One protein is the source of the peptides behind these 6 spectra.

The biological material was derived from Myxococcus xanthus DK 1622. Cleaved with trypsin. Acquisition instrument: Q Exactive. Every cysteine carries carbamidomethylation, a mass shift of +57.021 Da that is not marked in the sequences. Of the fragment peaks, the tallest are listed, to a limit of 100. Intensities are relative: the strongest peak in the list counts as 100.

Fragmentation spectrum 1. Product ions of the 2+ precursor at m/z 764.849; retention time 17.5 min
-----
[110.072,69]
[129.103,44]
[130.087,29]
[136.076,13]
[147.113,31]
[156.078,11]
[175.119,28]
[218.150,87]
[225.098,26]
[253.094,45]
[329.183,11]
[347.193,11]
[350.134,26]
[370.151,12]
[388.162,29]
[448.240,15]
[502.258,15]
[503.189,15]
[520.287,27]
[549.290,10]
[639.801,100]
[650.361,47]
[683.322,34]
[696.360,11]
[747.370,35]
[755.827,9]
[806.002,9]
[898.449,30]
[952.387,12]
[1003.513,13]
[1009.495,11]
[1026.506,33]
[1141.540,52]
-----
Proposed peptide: YSHDQTTFTTEAK (99%)
Fragment assignments:
110.072: Imm-H
129.103: y1-H2O
130.087: y1-NH3
136.076: Imm-Y
147.113: y1
218.150: y2
225.098: int(SH)
253.094: int(HD)
329.183: y3-H2O
347.193: y3
370.151: b3-H2O
388.162: b3
448.240: y4
503.189: b4
549.290: y5
639.801: y11(2+)
683.322: y12(2+)
696.360: y6
898.449: y8
1009.495: y9-NH3
1026.506: y9
1141.540: y10

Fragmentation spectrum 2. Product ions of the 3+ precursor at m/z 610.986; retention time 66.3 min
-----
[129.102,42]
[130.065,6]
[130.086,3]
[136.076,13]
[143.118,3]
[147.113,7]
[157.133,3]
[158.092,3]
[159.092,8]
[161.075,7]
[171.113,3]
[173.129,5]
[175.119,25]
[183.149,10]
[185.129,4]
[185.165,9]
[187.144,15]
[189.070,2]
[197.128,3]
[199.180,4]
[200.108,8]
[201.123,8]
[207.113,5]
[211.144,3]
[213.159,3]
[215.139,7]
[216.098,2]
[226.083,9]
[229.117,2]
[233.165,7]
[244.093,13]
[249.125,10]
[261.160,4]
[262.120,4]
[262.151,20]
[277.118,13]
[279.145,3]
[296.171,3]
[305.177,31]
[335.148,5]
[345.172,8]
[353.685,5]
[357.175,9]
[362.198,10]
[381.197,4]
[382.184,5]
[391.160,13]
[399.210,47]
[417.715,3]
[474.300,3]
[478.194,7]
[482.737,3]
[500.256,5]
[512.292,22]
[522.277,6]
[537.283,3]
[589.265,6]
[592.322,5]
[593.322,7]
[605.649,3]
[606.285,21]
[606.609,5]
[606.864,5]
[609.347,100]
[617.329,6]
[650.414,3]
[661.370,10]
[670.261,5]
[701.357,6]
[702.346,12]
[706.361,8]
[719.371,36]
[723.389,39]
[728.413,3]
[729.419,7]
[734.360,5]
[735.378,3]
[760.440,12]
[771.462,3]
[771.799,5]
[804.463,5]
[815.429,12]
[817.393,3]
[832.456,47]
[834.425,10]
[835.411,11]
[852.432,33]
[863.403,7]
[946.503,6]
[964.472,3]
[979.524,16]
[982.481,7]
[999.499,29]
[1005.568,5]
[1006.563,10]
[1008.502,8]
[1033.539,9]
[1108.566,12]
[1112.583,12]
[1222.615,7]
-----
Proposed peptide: KSFNELLFENPLHSR (99%)
Fragment assignments:
158.092: y1-NH3
175.119: y1
183.149: int(PL-CO)
200.108: y3(2+)
211.144: int(PL)
216.098: int(NE-CO)
226.083: int(NE-H2O)
233.165: int(LF-CO)
244.093: int(NE)
249.125: int(FE-CO)
261.160: int(LF)
262.120: int(FN)
262.151: y2
277.118: int(FE)
296.171: y5-H2O(2+)
305.177: y5(2+)
353.685: y6-NH3(2+)
357.175: int(NEL)
362.198: y6(2+)
381.197: y3-H2O
382.184: y3-NH3
391.160: int(FNE)
399.210: y3
417.715: y7-H2O(2+)
478.194: int(SFNE)
500.256: y8(2+)
512.292: y4
589.265: b5-NH3
592.322: y5-NH3
606.285: b5
609.347: y5
701.357: b6-H2O
702.346: b6-NH3
706.361: y6-NH3
719.371: b6
723.389: y6
804.463: a7
815.429: b7-NH3
832.456: b7
834.425: y7-H2O
835.411: y7-NH3
852.432: y7
979.524: b8
982.481: y8-NH3
999.499: y8
1108.566: b9
1112.583: y9
1222.615: b10

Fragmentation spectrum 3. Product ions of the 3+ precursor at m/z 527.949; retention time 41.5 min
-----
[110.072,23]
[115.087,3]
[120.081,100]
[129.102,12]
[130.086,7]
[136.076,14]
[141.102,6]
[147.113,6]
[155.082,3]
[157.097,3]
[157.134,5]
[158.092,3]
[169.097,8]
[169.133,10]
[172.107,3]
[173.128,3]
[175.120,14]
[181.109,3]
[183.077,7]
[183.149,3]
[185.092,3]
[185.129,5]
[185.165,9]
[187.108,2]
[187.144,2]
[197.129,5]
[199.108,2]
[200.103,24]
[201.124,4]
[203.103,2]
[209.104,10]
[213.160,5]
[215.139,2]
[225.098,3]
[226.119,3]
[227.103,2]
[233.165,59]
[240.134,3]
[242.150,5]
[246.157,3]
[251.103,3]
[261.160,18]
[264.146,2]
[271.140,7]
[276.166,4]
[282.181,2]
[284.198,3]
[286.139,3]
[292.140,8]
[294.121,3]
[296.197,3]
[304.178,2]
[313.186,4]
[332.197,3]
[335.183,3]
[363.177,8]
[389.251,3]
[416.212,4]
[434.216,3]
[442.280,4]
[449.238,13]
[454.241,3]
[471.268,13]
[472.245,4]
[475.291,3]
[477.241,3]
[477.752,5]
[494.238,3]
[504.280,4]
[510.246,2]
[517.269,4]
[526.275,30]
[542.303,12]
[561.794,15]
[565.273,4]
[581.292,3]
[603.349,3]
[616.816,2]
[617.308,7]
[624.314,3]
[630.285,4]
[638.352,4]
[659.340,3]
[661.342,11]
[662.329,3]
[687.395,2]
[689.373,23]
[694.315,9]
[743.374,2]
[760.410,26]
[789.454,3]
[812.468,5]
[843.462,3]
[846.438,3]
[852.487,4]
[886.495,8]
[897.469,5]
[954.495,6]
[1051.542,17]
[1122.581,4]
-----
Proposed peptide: FLAQAPGHAFAPQAR (99%)
Fragment assignments:
110.072: Imm-H
120.081: Imm-F
141.102: int(AP-CO)
155.082: int(PG)
157.134: int(LA-CO)
158.092: y1-NH3
169.097: int(AP)
172.107: int(AQ-CO)
175.120: y1
181.109: int(HA-CO)
185.129: int(LA)
200.103: int(AQ)
209.104: int(HA)
226.119: int(PQ)
233.165: a2
246.157: y2
261.160: b2
271.140: int(AQA)
292.140: int(PGH)
313.186: int(LAQ)
332.197: b3
363.177: int(APGH)
449.238: y8(2+)
454.241: y4-NH3
471.268: y4
477.752: y9(2+)
510.246: int(PGHAF)
526.275: y10(2+)
542.303: y5
561.794: y11(2+)
617.308: y12-NH3(2+)
661.342: y13(2+)
689.373: y6
760.410: y7
897.469: y8
954.495: y9
1051.542: y10
1122.581: y11
Another precursor seems to contribute: VIALGVSPDGK, charge 2, m/z 528.31; its peaks: y1 147.113, b2 213.160, b3 284.198, y4 416.212, y7 659.340, y9 843.462, b9 852.487

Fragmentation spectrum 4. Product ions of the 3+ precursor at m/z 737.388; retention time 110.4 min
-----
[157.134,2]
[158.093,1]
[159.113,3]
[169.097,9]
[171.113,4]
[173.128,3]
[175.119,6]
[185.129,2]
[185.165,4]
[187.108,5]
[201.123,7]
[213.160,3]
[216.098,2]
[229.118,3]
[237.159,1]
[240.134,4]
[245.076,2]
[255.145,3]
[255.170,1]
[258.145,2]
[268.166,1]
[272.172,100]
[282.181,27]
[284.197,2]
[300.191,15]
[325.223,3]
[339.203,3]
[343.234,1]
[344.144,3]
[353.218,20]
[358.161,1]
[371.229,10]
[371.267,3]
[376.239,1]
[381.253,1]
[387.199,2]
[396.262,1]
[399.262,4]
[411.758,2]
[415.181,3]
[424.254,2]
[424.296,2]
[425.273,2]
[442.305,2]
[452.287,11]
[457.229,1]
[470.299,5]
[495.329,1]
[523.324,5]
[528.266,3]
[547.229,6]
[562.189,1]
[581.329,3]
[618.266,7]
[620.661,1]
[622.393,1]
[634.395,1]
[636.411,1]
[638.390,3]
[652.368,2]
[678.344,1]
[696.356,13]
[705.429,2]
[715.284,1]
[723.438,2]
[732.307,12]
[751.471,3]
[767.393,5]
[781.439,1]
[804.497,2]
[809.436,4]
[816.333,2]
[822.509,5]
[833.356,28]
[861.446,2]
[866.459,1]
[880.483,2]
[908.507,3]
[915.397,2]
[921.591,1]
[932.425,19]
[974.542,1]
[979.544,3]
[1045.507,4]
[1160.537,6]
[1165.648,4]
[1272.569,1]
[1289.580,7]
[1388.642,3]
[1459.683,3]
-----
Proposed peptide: VSLVAPALAVEDIVTNACDPR (99%)
Fragment assignments:
157.134: int(AL-CO)
158.093: y1-NH3
159.113: a2
169.097: b2-H2O
171.113: int(VA)
173.128: int(SL-CO)
175.119: y1
185.129: int(AL)
185.165: int(LV-CO)
187.108: b2
201.123: int(SL)
213.160: int(LV)
216.098: int(TN)
229.118: int(VE)
240.134: int(APA)
245.076: int(ED)
255.145: y2-NH3
268.166: int(VAP)
272.172: y2
282.181: b3-H2O
284.197: int(LVA)
300.191: b3
339.203: int(VAPA)
344.144: int(VED)
353.218: int(APAL)
358.161: int(EDI)
371.229: int(SLVA)
371.267: a4
381.253: b4-H2O
387.199: y3
399.262: b4
415.181: int(AVED)
442.305: a5
452.287: b5-H2O
457.229: int(VEDI)
470.299: b5
547.229: y4
581.329: int(PALAVE)
618.266: y5
638.390: b7
715.284: y6-NH3
732.307: y6
751.471: b8
804.497: b9-H2O
816.333: y7-NH3
822.509: b9
833.356: y7
915.397: y8-NH3
932.425: y8
1045.507: y9
1160.537: y10
1165.648: b12
1289.580: y11
1388.642: y12
1459.683: y13

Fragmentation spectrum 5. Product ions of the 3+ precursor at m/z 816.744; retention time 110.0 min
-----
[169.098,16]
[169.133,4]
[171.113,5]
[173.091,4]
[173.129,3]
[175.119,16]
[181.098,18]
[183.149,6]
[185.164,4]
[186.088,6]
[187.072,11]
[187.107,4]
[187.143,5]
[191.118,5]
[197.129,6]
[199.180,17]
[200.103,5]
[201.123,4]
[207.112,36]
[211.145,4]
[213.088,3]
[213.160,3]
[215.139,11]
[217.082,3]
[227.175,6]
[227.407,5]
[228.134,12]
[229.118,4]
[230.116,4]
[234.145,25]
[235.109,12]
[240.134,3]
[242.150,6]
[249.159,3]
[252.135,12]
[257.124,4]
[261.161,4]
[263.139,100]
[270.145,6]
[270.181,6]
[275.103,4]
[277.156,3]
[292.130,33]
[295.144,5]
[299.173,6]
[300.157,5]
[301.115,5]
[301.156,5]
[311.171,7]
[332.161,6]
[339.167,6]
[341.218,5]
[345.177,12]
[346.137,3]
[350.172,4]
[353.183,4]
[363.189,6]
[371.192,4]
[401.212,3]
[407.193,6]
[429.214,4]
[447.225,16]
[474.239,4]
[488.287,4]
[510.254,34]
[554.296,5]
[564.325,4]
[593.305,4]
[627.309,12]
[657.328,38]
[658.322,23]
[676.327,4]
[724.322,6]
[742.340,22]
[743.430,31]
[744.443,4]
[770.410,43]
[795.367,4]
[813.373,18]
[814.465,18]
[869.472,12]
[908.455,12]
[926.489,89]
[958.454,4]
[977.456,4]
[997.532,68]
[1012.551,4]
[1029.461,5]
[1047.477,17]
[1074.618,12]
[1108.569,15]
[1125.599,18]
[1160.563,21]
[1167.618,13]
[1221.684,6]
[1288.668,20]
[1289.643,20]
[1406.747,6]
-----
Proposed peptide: AYPATTAGQDALYQAGVLFFESK (99%)
Fragment assignments:
169.098: int(PA)
173.091: y3-H2O(2+)
185.164: int(VL-CO)
186.088: int(GQ)
187.072: int(DA)
200.103: int(QA)
207.112: a2
213.160: int(VL)
217.082: int(ES)
228.134: int(AGV)
230.116: int(TAG)
234.145: y2
235.109: b2
249.159: int(LY-CO)
252.135: int(PAT-H2O)
257.124: int(AGQ)
261.161: int(LF)
270.145: int(PAT)
270.181: int(GVL)
277.156: int(LY)
292.130: int(YQ)
295.144: int(FF)
300.157: int(DAL)
301.115: int(GQD)
332.161: b3
345.177: y3-H2O
363.189: y3
371.192: int(PATT)
510.254: y4
554.296: y10-H2O(2+)
657.328: y5
658.322: b7-H2O
676.327: b7
770.410: y6
869.472: y7
926.489: y8
997.532: y9
1029.461: b11-H2O
1047.477: b11
1108.569: y10-NH3
1125.599: y10
1160.563: b12
1288.668: y11
Another precursor seems to contribute: LLGGAFFLAPGILSEK, charge 2, m/z 816.97; its peaks: b2 227.175, b4 341.218, y7 743.430, y8 814.465, y10 1074.618, y11 1221.684

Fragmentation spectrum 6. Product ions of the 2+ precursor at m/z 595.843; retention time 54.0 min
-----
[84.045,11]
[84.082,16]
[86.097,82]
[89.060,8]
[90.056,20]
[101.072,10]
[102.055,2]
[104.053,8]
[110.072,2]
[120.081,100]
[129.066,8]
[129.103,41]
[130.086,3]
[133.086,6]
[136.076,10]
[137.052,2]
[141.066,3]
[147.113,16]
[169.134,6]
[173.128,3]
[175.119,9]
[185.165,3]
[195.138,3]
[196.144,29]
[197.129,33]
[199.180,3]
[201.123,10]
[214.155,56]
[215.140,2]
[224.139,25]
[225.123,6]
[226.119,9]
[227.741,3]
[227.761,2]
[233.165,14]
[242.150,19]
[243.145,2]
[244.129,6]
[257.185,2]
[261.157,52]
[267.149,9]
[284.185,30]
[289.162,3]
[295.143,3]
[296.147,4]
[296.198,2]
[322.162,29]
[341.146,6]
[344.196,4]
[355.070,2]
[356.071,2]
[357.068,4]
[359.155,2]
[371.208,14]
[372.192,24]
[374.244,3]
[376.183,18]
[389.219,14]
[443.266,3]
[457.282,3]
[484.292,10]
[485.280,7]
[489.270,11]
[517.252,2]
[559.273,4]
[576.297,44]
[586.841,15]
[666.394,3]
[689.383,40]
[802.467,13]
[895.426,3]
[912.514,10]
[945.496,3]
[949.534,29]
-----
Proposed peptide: QLFLLSIDNK (99%)
Fragment assignments:
84.045: Imm-Q-NH3
84.082: Imm-K-NH3
86.097: Imm-L/I
101.072: a1
120.081: Imm-F
129.103: y1-H2O
130.086: y1-NH3
147.113: y1
173.128: int(LS-CO)
201.123: int(LS)
214.155: a2
224.139: b2-H2O
225.123: b2-NH3
242.150: b2
243.145: y2-H2O
244.129: y2-NH3
261.157: y2
359.155: y3-NH3
371.208: b3-H2O
372.192: b3-NH3
374.244: int(LFL)
376.183: y3
389.219: b3
484.292: b4-H2O
485.280: b4-NH3
489.270: y4
559.273: y5-NH3
576.297: y5
586.841: precursor-H2O(2+)
689.383: y6
802.467: y7
912.514: b8-H2O
949.534: y8

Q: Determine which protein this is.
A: Conserved domain protein (MXAN_0751, Q1DEA6).

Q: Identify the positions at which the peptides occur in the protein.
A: AYPATTAGQDALYQAGVLFFESK (93-115), KSFNELLFENPLHSR (122-136), FLAQAPGHAFAPQAR (271-285), YSHDQTTFTTEAK (462-474), VSLVAPALAVEDIVTNACDPR (534-554), QLFLLSIDNK (694-703).

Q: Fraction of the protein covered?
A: The covered part amounts to 97 of 726 residues (13%).